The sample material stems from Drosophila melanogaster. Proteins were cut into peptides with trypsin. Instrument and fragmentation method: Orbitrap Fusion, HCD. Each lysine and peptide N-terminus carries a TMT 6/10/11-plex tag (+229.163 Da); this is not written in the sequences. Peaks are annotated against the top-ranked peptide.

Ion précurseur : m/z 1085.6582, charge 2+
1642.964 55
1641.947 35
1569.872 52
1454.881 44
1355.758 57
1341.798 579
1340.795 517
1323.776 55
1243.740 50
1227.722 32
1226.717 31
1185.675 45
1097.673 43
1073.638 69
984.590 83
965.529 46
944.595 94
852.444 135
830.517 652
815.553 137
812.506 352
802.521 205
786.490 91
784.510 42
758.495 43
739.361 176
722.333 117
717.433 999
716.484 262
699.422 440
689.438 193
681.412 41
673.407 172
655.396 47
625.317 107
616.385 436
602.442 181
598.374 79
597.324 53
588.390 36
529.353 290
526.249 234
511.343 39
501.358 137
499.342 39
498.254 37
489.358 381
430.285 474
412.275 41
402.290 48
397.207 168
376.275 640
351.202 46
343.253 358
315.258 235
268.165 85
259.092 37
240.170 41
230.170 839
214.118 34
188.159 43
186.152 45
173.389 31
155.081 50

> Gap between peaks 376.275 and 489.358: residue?
Observed difference: 113.083. Matching residue: leucine or isoleucine (L/I). Residue mass: 113.084.

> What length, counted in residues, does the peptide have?
16 residues.

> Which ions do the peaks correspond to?
internal PG at 155.081, internal VN at 214.118, whole tag at 230.170, internal EE at 259.092, internal IPG at 268.165, a1 at 315.258, b1 at 343.253, y1 at 376.275, internal PGIE at 397.207, a2 at 402.290, b2-H2O at 412.275, b2 at 430.285, y2 at 489.358, a3 at 501.358, b3-H2O at 511.343, internal PGIEE at 526.249, b3 at 529.353, a4 at 588.390, b4-H2O at 598.374, y3 at 602.442, b4 at 616.385, internal PGIEEV at 625.317, a5 at 689.438, b5-H2O at 699.422, y4 at 716.484, b5 at 717.433, a6 at 802.521, b6-H2O at 812.506, y5 at 815.553, b6 at 830.517, y6 at 944.595, b8 at 984.590, y7 at 1073.638, b9 at 1097.673, b10 at 1226.717, b10 13C at 1227.722, y9 at 1243.740, y10-NH3 at 1323.776, y10 at 1340.795, y10 13C at 1341.798, b11 at 1355.758, y13 at 1641.947, y13 13C at 1642.964

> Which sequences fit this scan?
LSVSTIPGIEEVNIIK, 99%

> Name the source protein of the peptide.
Transcription factor BTF3 (uncNacbeta, Q9VPR2), residues 46 to 61.